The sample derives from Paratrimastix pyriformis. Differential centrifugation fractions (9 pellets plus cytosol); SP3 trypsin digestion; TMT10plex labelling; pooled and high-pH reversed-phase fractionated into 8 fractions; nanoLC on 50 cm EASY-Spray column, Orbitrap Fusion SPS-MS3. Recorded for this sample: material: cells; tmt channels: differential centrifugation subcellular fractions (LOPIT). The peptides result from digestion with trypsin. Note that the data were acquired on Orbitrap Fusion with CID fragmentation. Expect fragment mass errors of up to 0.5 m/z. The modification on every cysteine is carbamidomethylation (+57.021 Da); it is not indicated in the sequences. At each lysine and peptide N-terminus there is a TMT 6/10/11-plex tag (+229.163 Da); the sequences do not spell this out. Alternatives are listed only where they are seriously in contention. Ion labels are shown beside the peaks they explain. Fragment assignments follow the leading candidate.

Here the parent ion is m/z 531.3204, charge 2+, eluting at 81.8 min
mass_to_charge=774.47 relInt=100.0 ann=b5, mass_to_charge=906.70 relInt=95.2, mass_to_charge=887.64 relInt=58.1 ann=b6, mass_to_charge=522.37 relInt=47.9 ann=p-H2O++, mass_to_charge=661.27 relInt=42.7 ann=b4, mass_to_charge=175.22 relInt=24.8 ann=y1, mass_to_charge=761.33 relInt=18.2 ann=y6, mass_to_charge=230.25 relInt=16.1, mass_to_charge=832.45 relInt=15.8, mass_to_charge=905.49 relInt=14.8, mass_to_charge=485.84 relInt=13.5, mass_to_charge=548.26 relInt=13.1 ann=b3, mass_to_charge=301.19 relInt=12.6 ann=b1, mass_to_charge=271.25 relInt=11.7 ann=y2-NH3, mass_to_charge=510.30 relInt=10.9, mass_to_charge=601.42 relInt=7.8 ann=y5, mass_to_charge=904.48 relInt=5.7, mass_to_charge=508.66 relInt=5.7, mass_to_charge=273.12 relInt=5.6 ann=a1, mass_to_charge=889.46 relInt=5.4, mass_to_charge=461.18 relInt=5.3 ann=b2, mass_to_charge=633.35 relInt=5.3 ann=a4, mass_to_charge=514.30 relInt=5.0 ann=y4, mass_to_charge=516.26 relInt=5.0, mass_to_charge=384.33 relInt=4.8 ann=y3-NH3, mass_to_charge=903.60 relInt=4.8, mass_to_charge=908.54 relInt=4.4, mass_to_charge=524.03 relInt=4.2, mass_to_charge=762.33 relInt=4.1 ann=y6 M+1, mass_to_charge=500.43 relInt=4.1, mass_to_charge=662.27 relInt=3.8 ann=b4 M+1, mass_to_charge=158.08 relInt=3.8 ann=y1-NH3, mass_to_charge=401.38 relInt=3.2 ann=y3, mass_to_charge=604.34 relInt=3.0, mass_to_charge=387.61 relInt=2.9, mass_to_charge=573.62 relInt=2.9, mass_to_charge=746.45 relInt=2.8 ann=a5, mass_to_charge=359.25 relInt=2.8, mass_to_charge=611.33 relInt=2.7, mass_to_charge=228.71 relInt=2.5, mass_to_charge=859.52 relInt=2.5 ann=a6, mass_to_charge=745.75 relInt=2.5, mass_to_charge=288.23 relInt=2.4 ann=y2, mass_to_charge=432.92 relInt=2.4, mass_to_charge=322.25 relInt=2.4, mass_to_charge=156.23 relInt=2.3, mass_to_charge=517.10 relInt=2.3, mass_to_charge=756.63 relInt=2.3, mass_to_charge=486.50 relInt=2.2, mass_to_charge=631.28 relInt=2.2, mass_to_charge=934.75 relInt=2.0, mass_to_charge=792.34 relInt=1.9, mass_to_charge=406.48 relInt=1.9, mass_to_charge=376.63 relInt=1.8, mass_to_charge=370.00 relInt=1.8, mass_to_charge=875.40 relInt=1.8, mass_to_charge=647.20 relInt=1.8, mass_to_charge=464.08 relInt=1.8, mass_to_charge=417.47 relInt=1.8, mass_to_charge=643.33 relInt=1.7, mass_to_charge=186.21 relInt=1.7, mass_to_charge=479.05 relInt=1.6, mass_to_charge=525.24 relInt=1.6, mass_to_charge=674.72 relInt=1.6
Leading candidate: ACSLLLR, probability 50%; ACSIILR, probability 50%
The sequence fits with Ile and with Leu.